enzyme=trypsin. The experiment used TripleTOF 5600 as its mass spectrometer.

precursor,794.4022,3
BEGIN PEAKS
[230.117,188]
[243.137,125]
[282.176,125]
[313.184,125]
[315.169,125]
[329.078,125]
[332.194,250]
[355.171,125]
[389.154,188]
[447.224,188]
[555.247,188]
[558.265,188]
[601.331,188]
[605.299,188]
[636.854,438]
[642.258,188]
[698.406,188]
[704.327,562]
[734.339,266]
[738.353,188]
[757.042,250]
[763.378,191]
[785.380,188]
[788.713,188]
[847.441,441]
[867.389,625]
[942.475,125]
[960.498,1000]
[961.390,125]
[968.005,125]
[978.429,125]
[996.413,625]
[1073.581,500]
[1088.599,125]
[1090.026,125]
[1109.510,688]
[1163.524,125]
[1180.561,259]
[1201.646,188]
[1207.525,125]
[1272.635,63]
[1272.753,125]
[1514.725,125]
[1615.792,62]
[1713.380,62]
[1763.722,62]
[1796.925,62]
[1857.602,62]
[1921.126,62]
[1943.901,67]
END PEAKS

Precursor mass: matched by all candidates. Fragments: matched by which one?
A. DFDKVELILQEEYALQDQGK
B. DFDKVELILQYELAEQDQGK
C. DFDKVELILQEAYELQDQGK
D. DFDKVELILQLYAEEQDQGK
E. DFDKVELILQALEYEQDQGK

E, peptide DFDKVELILQALEYEQDQGK. Counting the matched b and y ions gives 10 for A, 11 for B, 10 for C, 11 for D and 15 for E.

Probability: 99%
Peak annotations: b8 at 960.50 | y9 at 1109.51 | y7 at 867.39 | y8 at 996.41 | y6 at 704.33 | b9 at 1073.58 | b7 at 847.44 | b11^2 at 636.85 | b6 at 734.34 | y10 at 1180.56 | y3 at 332.19 | b10^2 at 601.33 | y4 at 447.22 | y5-NH3 at 558.27 | b5 at 605.30 | p-NH3^3 at 788.71 | b10 at 1201.65 | int(EL) at 243.14 | y3-NH3 at 315.17 | b8-H2O at 942.48 | b16^2 at 968.01 | y8-H2O at 978.43 | y10-NH3 at 1163.52